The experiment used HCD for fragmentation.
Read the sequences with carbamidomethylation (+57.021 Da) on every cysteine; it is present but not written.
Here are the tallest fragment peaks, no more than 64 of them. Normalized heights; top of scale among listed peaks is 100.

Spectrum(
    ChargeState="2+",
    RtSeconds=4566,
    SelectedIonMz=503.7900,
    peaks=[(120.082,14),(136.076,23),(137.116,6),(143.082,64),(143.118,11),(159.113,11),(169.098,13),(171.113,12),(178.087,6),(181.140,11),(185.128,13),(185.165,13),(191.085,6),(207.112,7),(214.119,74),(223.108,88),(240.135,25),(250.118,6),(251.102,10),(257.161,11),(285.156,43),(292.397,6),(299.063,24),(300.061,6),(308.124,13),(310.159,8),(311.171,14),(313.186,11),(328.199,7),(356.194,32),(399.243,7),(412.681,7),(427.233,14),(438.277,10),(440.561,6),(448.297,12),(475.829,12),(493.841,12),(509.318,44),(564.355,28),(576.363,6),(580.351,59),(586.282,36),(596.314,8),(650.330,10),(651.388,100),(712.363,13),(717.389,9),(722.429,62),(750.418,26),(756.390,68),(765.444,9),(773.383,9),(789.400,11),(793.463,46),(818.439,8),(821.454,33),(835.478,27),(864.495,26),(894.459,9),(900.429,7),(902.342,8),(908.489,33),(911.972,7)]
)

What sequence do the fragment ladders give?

The precursor sits at m/z 503.7900 with charge 2+, so the neutral mass is 1005.565 Da.

The y ladder begins at 19.018 (water plus a proton) and is read from the C-terminus:
y(n) 438.277: +419.259 = an unresolved gap
y(n) 509.318: +71.041 = A
y(n) 580.351: +71.033 = A
y(n) 651.388: +71.037 = A
y(n) 722.429: +71.041 = A
y(n) 793.463: +71.034 = A
y(n) 864.495: +71.032 = A
From the end of the y ladder to the whole peptide (MH+): 142.08 = possibly A + A

b series read N-terminus first; origin at a proton (1.007):
b2 143.082: +142.075 = possibly A + A
b3 214.119: +71.037 = A
b4 285.156: +71.037 = A
b5 356.194: +71.038 = A
b6 427.233: +71.039 = A

These steps get as far as [142.075 Da]AAAAAA[419.259 Da], leaving the gaps open.

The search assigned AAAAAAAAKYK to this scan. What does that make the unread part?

Gap 142.075 -> AA (142.074)
Gap 419.259 -> KYK (419.253)
Its calculated mass is 1005.561 Da, and the precursor gives 1005.565.

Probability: 99%
Assigned peaks: Y immonium at 136.08, b2 at 143.08, b3 at 214.12, a4 at 257.16, b4 at 285.16, a5 at 328.20, b5 at 356.19, b6 at 427.23, y3 at 438.28, y4 at 509.32, y5 at 580.35, y6 at 651.39, y7 at 722.43, y8 at 793.46, y9 at 864.50